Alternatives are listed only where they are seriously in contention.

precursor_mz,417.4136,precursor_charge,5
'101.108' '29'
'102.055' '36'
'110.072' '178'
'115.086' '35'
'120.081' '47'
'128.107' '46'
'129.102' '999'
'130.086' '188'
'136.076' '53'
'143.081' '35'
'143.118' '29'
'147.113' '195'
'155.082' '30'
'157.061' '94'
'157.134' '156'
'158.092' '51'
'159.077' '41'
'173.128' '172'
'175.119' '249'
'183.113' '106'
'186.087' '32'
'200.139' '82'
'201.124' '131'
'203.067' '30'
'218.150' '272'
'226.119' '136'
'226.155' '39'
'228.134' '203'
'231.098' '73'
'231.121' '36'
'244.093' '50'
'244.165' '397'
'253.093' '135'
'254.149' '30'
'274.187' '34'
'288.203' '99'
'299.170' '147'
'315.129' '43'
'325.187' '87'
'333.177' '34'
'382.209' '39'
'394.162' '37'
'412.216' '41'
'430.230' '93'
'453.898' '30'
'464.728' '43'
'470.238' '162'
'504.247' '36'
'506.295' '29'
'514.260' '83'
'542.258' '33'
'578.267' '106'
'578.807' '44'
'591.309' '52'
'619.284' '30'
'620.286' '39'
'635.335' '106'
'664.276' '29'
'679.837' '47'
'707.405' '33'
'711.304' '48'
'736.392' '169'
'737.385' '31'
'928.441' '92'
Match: LNAAGDAISDKVSENKHDAK
Confidence: confident
Modifications: none
Calculated monoisotopic mass: 2082.0342 Da
Error: -1.2 ppm
Backbone bonds with an ion: 10 of 19
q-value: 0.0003
Source protein: Glucose-repressible gene protein (grg-1, P22151)
Location: 42-61
Stretches of unproven order: L1-N2, A4-D6, A7-D10, S13-K16
Annotation: 129.102 y1-H2O+, 218.150 y2+, 228.134 b2+, 147.113 y1+, 130.086 y1-NH3+, 110.072 imm. H, 470.238 y4+, 299.170 b3+, 201.124 y2-NH3+, 430.230 int. SDKV, 928.441 b10+, 514.260 y9++, 200.139 a2+, 244.093 int. AGD, 315.129 int. AAGD, 464.728 y8++, 102.055 imm. E, 333.177 y3+, 542.258 b6+, 101.108 imm. K

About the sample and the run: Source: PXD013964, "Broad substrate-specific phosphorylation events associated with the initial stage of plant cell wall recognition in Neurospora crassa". organism=Neurospora crassa. Sample details: strain: FGSC 2489; genotype: wild type; medium: Vogel's salts, pre-grown on 2% sucrose; treatment: glucomannodextrins; dose: 2 mM; time: 2 minute. The sample was digested using trypsin. Instrument of acquisition: Q Exactive.